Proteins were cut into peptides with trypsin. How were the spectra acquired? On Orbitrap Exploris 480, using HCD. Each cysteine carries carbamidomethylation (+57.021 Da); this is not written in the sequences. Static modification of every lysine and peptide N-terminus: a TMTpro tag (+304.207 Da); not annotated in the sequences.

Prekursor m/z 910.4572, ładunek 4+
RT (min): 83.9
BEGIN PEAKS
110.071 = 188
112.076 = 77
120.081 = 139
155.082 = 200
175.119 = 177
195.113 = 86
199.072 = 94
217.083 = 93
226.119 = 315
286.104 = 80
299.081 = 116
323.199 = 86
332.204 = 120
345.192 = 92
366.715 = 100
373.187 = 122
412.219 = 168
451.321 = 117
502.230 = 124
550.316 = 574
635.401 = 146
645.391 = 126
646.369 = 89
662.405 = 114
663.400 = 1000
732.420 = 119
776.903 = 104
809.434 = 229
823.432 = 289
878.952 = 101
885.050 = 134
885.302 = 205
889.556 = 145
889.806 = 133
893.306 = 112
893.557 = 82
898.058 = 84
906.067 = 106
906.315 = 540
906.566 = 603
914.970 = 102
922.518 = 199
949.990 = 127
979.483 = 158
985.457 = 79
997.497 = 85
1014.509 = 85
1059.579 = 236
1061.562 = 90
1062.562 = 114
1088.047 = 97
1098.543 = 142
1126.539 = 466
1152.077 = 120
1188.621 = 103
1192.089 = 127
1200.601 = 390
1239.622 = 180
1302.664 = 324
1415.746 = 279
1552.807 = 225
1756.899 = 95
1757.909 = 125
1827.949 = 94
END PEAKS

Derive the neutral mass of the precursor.
Neutral mass: 3637.800 Da; formula: (m/z − 1.00728) × 4.

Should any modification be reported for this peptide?
No modifications to list.

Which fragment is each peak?
110.071 H immonium; 120.081 F immonium; 155.082 internal-PG; 175.119 y(1); 199.072 internal-SE-H2O; 217.083 internal-SE; 226.119 internal-PGA; 373.187 internal-PGAF; 502.230 internal-PGAFE; 550.316 b(3); 645.391 b(4)-H2O; 646.369 y(5); 663.400 b(4); 776.903 y(12) 2+; 809.434 y(6); 823.432 b(5); 878.952 y(14) 2+; 922.518 y(7); 949.990 y(16) 2+; 979.483 b(7)-H2O; 997.497 b(7); 1014.509 y(17) 2+; 1059.579 y(8); 1088.047 y(18) 2+; 1098.543 a(8); 1126.539 b(8); 1152.077 y(20) 2+; 1188.621 y(9); 1192.089 y(21)-NH3 2+; 1200.601 y(21) 2+; 1239.622 b(9); 1302.664 y(10); 1415.746 y(11); 1552.807 y(12); 1756.899 y(14); 1757.909 y(14) isotope; 1827.949 y(15)

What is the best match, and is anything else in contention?
SGTICSSELPGAFEAAGFHLNEHLYNMIIR, probability 99%

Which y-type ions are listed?
y1, y5, y6, y7, y8, y9, y10, y11, y12, y14, y15, y16, y17, y18, y20 and y21.

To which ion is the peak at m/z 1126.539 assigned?
The m/z 1126.539 peak is b(8), meaning the first 8 residues (SGTICSSE), charge 1+.

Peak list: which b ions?
b3, b4, b5, b7, b8 and b9.